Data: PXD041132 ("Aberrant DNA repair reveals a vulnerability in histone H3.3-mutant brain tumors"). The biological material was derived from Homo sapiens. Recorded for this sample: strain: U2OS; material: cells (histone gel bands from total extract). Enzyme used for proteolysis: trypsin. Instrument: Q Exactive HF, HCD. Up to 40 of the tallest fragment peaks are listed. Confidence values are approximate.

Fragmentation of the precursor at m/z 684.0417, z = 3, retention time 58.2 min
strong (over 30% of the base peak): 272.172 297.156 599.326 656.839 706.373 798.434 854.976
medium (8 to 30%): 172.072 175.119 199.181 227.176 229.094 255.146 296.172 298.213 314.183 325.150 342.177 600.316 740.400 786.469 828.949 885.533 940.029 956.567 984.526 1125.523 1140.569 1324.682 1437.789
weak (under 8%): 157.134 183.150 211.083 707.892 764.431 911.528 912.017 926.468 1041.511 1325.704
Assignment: GNGLIK[Carbamidomethyl]VNGRPLEMIEPR [35%]
Precursor neutral mass: 2049.103 Da
Peak labels:
mz,ion
172.072,b2
175.119,y1
199.181,int(LI-CO)
211.083,b3-H2O
227.176,int(LI)
229.094,b3
255.146,y2-NH3
272.172,y2
314.183,a4
325.150,b4-NH3
342.177,b4
599.326,y10(2+)
798.434,y13(2+)
854.976,y14(2+)
911.528,y15(2+)
940.029,y16(2+)
984.526,y8